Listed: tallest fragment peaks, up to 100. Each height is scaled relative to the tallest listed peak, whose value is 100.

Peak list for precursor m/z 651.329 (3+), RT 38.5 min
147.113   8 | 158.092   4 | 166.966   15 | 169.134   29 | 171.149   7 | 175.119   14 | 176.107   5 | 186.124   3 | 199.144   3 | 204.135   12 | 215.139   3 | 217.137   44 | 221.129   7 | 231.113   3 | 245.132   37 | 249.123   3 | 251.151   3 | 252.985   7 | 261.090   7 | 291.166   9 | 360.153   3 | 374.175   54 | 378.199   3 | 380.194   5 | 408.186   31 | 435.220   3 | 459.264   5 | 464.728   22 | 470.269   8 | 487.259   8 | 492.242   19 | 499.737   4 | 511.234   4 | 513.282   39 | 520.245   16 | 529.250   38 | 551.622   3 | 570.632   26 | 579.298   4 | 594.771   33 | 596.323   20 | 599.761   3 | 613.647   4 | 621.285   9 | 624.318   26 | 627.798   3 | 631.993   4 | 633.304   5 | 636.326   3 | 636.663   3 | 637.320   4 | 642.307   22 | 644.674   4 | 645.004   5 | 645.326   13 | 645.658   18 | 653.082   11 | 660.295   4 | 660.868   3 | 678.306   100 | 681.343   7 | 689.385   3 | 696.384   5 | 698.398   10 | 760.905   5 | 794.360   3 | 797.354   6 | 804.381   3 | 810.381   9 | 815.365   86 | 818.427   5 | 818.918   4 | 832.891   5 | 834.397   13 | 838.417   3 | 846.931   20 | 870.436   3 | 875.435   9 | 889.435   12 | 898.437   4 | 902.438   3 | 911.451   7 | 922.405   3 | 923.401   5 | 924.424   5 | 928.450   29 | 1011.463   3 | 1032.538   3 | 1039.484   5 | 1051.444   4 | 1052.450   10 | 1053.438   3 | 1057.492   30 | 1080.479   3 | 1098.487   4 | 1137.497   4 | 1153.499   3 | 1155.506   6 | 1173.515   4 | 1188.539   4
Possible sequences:
#1 (ac)-AEGDEAARRQQPQQGLR - fairly confident, 90%
Explained intensity: 14% | Backbone bonds with an ion: 8 of 16 | Taxon: Mus musculus
Identified fragments:
y1-NH3	158.092
y1	175.119
b9 2+	499.737
y14 3+	551.622
y15 3+	570.632
y16 3+	613.647
b11 2+	627.798
precursor-H2O 3+	645.326
precursor-NH3 3+	645.658
y11-NH3 2+	660.868
y12-NH3 2+	696.384
y6	698.398
y13-NH3 2+	760.905
b14 2+	804.381
y14-NH3 2+	818.427
b15 2+	832.891
y15-NH3 2+	846.931
b16 2+	889.435
y16-NH3 2+	911.451

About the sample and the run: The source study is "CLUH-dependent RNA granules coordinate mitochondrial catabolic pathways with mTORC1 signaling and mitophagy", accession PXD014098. The sample originates from Mus musculus. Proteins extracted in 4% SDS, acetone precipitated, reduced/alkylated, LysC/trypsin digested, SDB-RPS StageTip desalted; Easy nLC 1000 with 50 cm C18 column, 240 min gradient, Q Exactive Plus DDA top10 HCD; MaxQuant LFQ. Sample conditions: material: primary hepatocytes; genotype: liver-specific Cluh knockout. Proteolysis was carried out with trypsin. These are HCD spectra.